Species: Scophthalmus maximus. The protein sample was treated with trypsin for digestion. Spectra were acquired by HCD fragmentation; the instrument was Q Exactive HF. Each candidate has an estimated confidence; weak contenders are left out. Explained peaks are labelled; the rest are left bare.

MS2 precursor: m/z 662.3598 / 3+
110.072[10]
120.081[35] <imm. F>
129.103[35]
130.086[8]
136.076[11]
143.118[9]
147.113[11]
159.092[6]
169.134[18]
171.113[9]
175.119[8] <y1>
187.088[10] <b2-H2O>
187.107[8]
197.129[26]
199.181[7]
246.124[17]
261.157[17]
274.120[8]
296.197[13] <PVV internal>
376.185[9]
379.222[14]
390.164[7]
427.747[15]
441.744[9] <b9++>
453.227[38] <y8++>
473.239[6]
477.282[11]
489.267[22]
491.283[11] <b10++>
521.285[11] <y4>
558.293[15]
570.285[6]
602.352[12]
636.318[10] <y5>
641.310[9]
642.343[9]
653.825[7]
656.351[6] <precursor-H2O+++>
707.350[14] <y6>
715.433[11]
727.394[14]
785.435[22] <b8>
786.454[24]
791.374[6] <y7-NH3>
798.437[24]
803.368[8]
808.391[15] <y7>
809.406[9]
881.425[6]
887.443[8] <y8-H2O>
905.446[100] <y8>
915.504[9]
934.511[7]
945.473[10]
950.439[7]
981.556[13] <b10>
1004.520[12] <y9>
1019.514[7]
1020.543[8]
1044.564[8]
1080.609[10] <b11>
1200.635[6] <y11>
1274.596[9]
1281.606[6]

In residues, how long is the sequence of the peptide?
Length: 19 residues.

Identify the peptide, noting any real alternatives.
FGKQGGPIPVVPTADFQAR
ID confidence: very high, 99%

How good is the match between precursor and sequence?
Compared with the calculated m/z (662.3583), the error amounts to +2.3 ppm.

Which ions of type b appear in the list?
b8, b9, b10 and b11.

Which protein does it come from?
glutamate dehydrogenase [NAD(P)(+)] (GDH, A0A411D317), residues 462 to 480 (other genes whose proteins hold it: 3).